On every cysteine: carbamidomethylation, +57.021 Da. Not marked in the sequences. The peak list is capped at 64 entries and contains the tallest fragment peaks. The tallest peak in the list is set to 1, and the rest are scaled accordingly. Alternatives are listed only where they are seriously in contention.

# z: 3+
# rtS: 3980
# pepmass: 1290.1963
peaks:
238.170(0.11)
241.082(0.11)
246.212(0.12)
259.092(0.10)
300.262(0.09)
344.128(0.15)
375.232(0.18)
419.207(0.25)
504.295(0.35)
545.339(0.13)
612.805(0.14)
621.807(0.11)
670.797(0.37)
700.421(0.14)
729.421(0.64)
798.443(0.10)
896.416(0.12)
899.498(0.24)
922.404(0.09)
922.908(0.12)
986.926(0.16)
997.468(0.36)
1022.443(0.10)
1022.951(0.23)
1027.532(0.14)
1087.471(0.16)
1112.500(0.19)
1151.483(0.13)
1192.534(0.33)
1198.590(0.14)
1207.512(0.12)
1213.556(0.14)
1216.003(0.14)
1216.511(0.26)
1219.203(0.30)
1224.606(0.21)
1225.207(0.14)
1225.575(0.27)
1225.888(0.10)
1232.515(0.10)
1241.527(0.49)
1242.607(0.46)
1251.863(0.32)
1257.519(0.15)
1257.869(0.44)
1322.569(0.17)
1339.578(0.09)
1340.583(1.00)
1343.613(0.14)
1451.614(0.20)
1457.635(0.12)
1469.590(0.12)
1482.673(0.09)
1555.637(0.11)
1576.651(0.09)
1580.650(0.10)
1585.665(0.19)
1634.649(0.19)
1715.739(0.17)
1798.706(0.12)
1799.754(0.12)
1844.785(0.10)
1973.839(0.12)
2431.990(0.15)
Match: IK(+4)EEPVS(ph)EEGEEDEEQEAEEEPMDTS(ph)PSGLHSK(+4) - secure
Molecular formula: C151H228[2H]8N38O74P2S
Monoisotopic mass: 3867.5570 Da
Precursor error: +2.6 ppm
Share of listed intensity explained: 57%
Bond coverage: 12 of 32
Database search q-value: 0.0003
Source protein: DNA-directed RNA polymerase III subunit RPC5 (POLR3E, Q9NVU0)
Residues: 497-529
Species: Homo sapiens
Precursor neutral mass: 3867.567 Da
Order not fixed by the main ion series: I1-K2, P5-V6, S7-D13, E14-E21, P22-M23, P27-S28, G29-L30, S32-K33
Assignments: 1340.583 -> y12 | 729.421 -> y7 | 1242.607 -> y12-H3PO4 | 670.797 -> y12++ | 997.468 -> y9 | 504.295 -> b4 | 1216.511 -> b21-H3PO4++ M+1 | 899.498 -> y9-H3PO4 | 1022.951 -> b18-H3PO4++ M+1 | 1451.614 -> y13-H2O | 1112.500 -> y10 | 375.232 -> y3 | 1322.569 -> y12-H2O | 1715.739 -> b15-H3PO4 | 986.926 -> b17-H3PO4++ | 344.128 -> internal PMD | 1257.519 -> parent-H3PO4+++ | 1027.532 -> b9-H3PO4 | 700.421 -> b6 | 1216.003 -> b21-H3PO4++ | 545.339 -> y5 | 1151.483 -> b20-H3PO4++ | 246.212 -> b2 | 922.908 -> b16-H3PO4++ M+1 | 896.416 -> y8 | 241.082 -> internal EE-H2O | 621.807 -> y12-H3PO4++ | 1555.637 -> b13 | 238.170 -> y2 | 259.092 -> internal EE | 1022.443 -> b18-H3PO4++ | 1580.650 -> y14-H2O | 798.443 -> y8-H3PO4 | 922.404 -> b16-H3PO4++

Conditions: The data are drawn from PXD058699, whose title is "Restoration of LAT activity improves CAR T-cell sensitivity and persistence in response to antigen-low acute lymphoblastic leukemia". The sample is from Homo sapiens. The sample: strain: Jurkat (CD22BBz CAR clone) co-incubated with NALM6; material: cells; time: 15 min co-incubation; extract: phosphopeptides (TiO2 and Fe-NTA enrichment); fraction: high pH fraction 5. Protein cleavage by trypsin. Instrument = Q Exactive HF-X; fragmentation = HCD.